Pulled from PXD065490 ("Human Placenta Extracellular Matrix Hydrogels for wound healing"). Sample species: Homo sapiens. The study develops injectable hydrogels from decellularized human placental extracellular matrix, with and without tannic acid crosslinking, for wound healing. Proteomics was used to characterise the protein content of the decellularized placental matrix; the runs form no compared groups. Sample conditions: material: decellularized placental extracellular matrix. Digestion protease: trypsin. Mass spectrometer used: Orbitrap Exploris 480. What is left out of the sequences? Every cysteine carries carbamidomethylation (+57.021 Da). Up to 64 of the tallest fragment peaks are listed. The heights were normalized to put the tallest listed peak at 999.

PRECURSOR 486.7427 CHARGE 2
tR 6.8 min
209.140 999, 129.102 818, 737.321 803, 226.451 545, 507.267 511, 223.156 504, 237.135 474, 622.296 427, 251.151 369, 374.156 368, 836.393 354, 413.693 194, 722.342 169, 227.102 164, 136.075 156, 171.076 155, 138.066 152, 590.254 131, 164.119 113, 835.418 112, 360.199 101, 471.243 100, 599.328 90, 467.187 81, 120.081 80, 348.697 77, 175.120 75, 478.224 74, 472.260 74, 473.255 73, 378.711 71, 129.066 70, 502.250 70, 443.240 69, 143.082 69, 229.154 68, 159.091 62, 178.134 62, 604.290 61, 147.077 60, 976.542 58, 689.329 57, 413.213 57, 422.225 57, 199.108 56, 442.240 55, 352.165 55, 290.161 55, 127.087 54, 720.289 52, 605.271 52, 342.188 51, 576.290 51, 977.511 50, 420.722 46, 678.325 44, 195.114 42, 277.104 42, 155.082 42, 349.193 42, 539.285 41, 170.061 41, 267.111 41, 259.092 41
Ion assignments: {"277.104": "y2 +EE", "374.156": "y3 +P", "502.250": "y4 +K", "722.342": "y6 +GY", "835.418": "y7 +L", "251.151": "b2 +HL", "471.243": "b4 +GY", "599.328": "b5 +K", "348.697": "b6^2+ +P", "413.213": "b7^2+ +E", "259.092": "y2-18", "290.161": "b3-18", "223.156": "a2", "443.240": "a4", "478.224": "prec-17^2+", "136.075": "Y immonium"}
Leading candidate: HLGYKPEE (prob. 0.98)
PTMs: none
Elemental formula: C44H65N11O14
Precursor error: -0.4 ppm
Matched intensity: 23%
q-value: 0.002
Source protein: Unconventional myosin-Ic (MYO1C, O00159)
Protein positions: 700-707
Protein's organism: Homo sapiens
Cleavage: one end was not made by the enzyme
Order not shown by the fragments: G3-Y4